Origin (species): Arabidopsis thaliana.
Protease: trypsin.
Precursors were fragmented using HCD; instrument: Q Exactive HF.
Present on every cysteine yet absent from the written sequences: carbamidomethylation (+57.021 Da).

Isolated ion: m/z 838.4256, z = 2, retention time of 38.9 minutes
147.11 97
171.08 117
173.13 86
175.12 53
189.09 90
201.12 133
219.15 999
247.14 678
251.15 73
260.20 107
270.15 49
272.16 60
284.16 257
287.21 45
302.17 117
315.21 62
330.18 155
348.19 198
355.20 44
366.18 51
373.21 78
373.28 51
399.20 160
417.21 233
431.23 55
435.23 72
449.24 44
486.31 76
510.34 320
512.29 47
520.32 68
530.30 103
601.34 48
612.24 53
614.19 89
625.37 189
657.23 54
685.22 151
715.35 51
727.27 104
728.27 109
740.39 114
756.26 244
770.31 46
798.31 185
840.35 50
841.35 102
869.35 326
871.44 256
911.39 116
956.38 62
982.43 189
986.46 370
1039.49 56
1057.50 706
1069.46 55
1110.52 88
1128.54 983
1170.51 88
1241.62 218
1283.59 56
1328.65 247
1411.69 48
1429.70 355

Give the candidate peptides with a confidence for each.
FVTSLAADMDDHILK (firm, 99%)

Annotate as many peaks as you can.
219.15 -> a2 | 1128.54 -> y10 | 1057.50 -> y9 | 247.14 -> b2 | 986.46 -> y8 | 1429.70 -> y13 | 510.34 -> y4 | 284.16 -> internal TSL-H2O | 871.44 -> y7 | 1328.65 -> y12 | 417.21 -> b4-H2O | 1241.62 -> y11 | 348.19 -> b3 | 625.37 -> y5 | 330.18 -> b3-H2O | 201.12 -> internal VT | 171.08 -> internal TS-H2O | 302.17 -> internal TSL | 740.39 -> y6 | 260.20 -> y2 | 530.30 -> b5-H2O | 147.11 -> y1 | 189.09 -> internal TS | 1110.52 -> y10-H2O | 173.13 -> internal VT-CO | 373.21 -> internal TSLA | 251.15 -> internal HI | 435.23 -> b4 | 272.16 -> internal SLA | 1039.49 -> y9-H2O | 715.35 -> y13++ | 373.28 -> y3 | 366.18 -> internal DHI | 601.34 -> b6-H2O | 1411.69 -> y13-H2O

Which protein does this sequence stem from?
(thale cress) hypothetical protein (At1g14950, A0A178W9B3), residues 136 to 150; the same sequence is also encoded elsewhere (other genes: 1).

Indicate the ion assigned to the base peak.
The peak at m/z 219.15 is a2: the first 2 residues (FV), charge 1+, minus CO.

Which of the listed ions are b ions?
b2, b3 and b4.

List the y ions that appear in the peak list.
y1, y2, y3, y4, y5, y6, y7, y8, y9, y10, y11, y12 and y13.